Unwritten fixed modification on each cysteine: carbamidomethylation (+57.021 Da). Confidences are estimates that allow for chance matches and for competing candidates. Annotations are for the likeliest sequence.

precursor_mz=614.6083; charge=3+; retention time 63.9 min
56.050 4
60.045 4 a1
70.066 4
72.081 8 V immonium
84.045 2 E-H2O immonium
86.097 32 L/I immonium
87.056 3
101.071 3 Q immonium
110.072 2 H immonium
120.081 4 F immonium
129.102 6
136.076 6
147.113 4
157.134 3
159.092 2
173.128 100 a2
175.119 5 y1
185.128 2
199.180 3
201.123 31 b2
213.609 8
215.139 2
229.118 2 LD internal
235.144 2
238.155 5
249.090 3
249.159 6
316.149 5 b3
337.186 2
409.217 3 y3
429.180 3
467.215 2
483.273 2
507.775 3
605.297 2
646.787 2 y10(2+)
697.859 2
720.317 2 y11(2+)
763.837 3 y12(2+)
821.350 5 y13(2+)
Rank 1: SLDSFM[Oxidation]QHDVQEFSR
Confidence: 90%
Elemental formula: C78H116N22O28S; Intensity explained: 73%; Backbone bonds with an ion: 6 of 14; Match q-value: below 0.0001; Taxon: Cryptococcus neoformans; Order not shown by the fragments: S1-L2, M6-E12, F13-S14

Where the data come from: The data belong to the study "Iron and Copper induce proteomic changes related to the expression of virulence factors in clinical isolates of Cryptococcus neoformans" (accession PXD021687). This sample is of Cryptococcus neoformans VNI origin. Recorded for this sample: strain: clinical isolate 2807 (VNI); material: cytoplasmic protein extract of yeast cells; medium: minimal medium. The peptides result from digestion with trypsin. Data were collected on Q Exactive HF.